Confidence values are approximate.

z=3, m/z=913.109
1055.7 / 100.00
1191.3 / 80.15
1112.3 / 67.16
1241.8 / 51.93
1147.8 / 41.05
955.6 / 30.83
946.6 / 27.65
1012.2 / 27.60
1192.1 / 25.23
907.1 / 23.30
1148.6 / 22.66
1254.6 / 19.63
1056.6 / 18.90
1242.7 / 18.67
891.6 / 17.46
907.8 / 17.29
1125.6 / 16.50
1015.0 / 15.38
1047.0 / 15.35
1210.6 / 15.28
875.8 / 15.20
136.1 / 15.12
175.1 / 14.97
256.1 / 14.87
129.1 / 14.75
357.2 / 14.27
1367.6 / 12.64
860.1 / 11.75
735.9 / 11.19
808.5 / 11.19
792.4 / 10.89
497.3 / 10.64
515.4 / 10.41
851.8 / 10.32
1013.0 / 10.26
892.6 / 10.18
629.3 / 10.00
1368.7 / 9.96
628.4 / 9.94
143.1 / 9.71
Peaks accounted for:
175.1: y1
792.4: y6
1125.6: y9
1254.6: y10
1367.6: y11
891.6: y14++
955.6: y15++
1012.2: y16++
1055.7: y17++
1112.3: y18++
1147.8: y19++
1191.3: y20++
1241.8: y21++
143.1: b2
256.1: b3
357.2: b4
515.4: b6
628.4: b7
946.6: y15-H2O++
497.3: b6-H2O
1015.0: b19-H2O++
136.1: Y immonium
1368.7: y11 iso1
Top hit: AALTSALSIQNYHLECTETQAWMR - 99%
Modifications: none | Elemental formula: C118H185N33O38S2 | Calculated mass: 2736.3000 Da | Bonds covered: 14 of 23 | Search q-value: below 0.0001 | From protein: Spectrin beta chain (Sptbn2, Q68FG2) | Species: Mus musculus | Neutral mass: 2736.305 Da | Residues the ladder does not order: N11-H13, C16-E18, T19-M23

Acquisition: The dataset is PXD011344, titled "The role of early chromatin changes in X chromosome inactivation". The material is from Mus musculus. Nuclear extracts, anti-FLAG M2 magnetic bead IP, on-bead trypsin/LysC digestion, C18 StageTip desalting; nano-LC on 50 cm C18 column, 100 min gradient, Orbitrap Fusion with HCD fragmentation and ion trap MS2; label-free quantification. The sample: strain: TX1072 female embryonic stem cell line or derived clone; material: embryonic stem cell nuclear extract; extract: anti-FLAG immunoprecipitation, on-bead digest. The proteins were cleaved with trypsin. MS/MS on Orbitrap Fusion, fragmentation by HCD. Expect fragment mass errors of up to 0.5 m/z.